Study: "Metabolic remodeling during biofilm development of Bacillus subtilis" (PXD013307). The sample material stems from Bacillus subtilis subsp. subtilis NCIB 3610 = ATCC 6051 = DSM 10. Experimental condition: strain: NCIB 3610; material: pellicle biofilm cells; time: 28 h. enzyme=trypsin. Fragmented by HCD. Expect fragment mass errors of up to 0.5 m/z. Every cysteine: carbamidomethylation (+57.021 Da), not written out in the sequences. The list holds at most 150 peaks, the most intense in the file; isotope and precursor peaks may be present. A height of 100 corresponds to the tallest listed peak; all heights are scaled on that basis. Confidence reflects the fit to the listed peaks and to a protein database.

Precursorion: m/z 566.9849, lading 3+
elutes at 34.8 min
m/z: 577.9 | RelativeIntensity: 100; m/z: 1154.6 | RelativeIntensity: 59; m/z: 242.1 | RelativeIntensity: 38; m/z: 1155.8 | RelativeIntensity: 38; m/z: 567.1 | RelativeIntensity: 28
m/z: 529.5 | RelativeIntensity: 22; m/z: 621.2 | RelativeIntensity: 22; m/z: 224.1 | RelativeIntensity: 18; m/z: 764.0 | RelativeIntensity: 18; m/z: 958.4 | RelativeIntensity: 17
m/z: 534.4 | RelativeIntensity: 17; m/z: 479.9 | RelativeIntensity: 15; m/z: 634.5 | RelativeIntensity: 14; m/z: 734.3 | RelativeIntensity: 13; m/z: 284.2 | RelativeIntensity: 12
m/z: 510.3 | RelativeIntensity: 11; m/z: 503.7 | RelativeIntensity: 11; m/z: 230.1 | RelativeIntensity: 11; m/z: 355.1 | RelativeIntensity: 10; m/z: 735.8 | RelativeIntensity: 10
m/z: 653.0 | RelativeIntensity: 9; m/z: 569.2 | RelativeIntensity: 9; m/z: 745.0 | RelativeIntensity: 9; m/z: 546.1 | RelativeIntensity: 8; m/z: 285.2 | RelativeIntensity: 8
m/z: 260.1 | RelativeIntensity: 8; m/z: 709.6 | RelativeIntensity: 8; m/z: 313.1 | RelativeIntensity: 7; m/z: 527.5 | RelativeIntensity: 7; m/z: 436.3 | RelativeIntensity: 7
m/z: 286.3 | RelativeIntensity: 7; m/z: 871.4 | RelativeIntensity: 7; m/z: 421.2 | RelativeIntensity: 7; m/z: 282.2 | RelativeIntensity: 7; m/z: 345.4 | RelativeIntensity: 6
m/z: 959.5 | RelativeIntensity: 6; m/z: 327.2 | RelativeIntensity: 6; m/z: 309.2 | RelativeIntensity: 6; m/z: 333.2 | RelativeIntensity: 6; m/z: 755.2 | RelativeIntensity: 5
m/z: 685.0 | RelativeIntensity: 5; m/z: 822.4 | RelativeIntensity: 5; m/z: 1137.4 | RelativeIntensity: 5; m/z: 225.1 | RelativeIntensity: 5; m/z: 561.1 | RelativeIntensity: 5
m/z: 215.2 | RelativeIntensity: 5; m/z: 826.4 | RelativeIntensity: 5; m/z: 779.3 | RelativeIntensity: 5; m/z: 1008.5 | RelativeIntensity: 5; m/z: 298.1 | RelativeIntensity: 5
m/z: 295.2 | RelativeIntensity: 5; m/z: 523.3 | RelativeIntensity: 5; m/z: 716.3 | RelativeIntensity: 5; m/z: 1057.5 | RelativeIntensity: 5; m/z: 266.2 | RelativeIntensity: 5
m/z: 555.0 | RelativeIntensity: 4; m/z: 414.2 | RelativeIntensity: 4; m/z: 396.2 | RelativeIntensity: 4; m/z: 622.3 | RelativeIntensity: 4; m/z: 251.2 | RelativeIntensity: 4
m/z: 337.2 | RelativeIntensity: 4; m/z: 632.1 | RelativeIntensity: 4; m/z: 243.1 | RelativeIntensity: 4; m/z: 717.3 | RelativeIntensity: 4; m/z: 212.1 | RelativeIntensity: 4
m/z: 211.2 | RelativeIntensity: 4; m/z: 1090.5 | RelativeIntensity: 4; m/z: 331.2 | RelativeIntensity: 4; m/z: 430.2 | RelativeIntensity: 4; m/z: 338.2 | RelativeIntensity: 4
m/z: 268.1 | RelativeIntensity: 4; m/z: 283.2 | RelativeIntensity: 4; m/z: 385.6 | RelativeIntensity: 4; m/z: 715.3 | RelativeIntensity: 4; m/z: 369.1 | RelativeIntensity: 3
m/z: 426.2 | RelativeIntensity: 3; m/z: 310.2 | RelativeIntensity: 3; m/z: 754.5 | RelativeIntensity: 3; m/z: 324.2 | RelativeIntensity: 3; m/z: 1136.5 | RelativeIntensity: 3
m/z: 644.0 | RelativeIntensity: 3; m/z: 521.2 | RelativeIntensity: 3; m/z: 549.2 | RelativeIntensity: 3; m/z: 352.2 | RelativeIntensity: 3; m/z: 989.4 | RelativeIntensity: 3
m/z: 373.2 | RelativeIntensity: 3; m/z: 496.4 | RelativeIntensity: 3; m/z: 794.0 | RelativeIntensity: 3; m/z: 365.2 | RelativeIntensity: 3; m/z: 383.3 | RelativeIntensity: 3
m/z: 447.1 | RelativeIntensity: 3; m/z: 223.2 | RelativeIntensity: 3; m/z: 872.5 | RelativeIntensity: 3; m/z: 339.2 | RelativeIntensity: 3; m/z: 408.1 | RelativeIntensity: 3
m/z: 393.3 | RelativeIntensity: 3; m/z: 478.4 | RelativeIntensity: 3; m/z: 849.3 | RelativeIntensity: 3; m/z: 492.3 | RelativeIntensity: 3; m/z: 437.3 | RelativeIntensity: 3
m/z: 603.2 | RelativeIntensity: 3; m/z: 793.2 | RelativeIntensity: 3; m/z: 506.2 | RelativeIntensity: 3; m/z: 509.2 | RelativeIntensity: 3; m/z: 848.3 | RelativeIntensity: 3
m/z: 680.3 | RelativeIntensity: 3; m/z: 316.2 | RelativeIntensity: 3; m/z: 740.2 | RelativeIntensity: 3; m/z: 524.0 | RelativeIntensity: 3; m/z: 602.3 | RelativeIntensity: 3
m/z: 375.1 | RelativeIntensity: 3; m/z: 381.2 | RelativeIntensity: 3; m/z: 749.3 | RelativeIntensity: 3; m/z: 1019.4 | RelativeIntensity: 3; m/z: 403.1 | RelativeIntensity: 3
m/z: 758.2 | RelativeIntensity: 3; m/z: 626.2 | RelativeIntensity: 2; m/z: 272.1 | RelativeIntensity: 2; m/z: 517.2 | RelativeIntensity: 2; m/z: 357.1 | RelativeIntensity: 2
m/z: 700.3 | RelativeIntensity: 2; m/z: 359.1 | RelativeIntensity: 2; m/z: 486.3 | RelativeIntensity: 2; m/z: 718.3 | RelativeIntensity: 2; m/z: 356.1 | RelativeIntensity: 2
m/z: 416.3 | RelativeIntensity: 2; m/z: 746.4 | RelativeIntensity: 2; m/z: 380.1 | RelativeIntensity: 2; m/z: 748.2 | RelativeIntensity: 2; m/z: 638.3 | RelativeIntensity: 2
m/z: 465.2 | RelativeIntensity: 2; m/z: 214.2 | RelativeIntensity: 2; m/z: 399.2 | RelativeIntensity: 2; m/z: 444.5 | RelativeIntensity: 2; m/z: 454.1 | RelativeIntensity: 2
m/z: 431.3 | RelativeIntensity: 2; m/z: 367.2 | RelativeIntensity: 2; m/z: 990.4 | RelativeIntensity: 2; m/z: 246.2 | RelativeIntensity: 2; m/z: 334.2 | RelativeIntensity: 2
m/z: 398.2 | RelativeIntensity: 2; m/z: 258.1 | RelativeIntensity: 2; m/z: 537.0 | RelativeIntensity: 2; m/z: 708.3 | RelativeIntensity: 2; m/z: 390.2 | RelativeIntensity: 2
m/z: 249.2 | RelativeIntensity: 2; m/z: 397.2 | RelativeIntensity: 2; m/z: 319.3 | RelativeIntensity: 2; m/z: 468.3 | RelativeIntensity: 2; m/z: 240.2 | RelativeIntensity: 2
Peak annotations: 284.2 y2, 510.3 y4, 638.3 y5, 826.4 y7, 1090.5 y9, 546.1 y9²⁺, 653.0 y11²⁺, 745.0 y13²⁺, 529.5 y14³⁺, 211.2 b2, 282.2 b3, 496.4 b5, 621.2 y5-NH3, 622.3 y5-NH3 iso1
Call: LPAITLTYSTKPEHK
Probability: 0.90
Mods: none
Molecular formula: C78H127N19O23
Calculated mass: 1697.9352 Da
Precursor error: -1.4 ppm
Explained intensity: 13%
Bond coverage: 10 of 14
Neutral mass: 1697.933 Da
Order not shown by the fragments: T7-Y8, S9-T10, P12-E13, H14-K15